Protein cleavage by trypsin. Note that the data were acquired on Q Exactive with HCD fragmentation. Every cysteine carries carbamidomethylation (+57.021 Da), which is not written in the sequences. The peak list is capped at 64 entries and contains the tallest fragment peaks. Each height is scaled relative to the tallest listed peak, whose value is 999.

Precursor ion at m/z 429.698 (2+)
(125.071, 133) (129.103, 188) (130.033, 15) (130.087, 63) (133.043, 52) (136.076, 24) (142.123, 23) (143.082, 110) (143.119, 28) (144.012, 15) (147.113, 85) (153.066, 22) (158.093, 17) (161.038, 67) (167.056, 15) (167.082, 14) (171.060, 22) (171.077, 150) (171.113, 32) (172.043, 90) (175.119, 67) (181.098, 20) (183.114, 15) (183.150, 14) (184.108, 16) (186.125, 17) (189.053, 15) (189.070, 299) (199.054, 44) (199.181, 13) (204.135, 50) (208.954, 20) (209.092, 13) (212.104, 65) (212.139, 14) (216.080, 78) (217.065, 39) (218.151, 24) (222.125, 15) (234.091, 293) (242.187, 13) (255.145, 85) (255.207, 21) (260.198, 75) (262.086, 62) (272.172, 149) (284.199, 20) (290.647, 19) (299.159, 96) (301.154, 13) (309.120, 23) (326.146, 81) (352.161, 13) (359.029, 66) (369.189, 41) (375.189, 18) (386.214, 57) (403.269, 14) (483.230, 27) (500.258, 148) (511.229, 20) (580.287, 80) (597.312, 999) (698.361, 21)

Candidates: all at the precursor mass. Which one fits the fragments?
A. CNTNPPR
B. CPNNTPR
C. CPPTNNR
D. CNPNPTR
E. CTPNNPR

Answer: E
The counts of b and y ions that match are 3 for A, 4 for B, 3 for C, 2 for D and 8 for E.

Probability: 0.99
Fragment matches: 133.043 (a1), 158.093 (y1-NH3), 175.119 (y1), 184.108 (internal-PN-CO), 212.104 (internal-PN), 234.091 (a2), 255.145 (y2-NH3), 262.086 (b2), 272.172 (y2), 290.647 (y5-NH3++), 299.159 (y5++), 326.146 (internal-PNN), 369.189 (y3-NH3), 386.214 (y3), 483.230 (y4-NH3), 500.258 (y4), 580.287 (y5-NH3), 597.312 (y5), 698.361 (y6)